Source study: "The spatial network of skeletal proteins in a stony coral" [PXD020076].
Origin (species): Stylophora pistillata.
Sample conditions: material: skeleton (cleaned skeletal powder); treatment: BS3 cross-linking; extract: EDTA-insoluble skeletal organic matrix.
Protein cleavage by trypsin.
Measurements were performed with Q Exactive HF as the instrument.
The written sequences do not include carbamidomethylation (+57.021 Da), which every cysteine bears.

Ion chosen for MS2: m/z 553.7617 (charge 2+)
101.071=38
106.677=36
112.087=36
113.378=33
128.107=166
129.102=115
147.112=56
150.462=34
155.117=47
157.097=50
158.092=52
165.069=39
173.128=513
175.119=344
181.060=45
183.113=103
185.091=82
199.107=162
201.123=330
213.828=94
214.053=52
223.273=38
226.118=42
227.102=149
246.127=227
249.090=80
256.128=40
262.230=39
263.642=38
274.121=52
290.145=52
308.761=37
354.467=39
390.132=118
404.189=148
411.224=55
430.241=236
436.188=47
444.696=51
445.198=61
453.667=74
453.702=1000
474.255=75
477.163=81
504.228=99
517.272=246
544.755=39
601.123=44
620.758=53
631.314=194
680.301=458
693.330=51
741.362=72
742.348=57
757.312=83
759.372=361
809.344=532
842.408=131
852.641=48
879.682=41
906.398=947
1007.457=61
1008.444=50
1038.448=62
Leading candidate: VTM(+15.99)QNLNDR [70%]; or VTPEM(+31.99)SPSAR [20%]
More than one sequence is compatible with the scan.
Annotation (first sequence):
y1	175.12
y2	290.15
y3	404.19
y4	517.27
y5	631.31
y6	759.37
y7	906.40
y7++	453.70
y8	1007.46
y8++	504.23
b2	201.12
y1-NH3	158.09
y6-H2O	741.36
y6-NH3	742.35
y7-CH4SO	842.41
y7-NH3++	445.20
b2-H2O	183.11
a2	173.13
precursor-H2O++	544.76
internal-TM(+15.99)	249.09
immonium Q	101.07
immonium R-NH3	112.09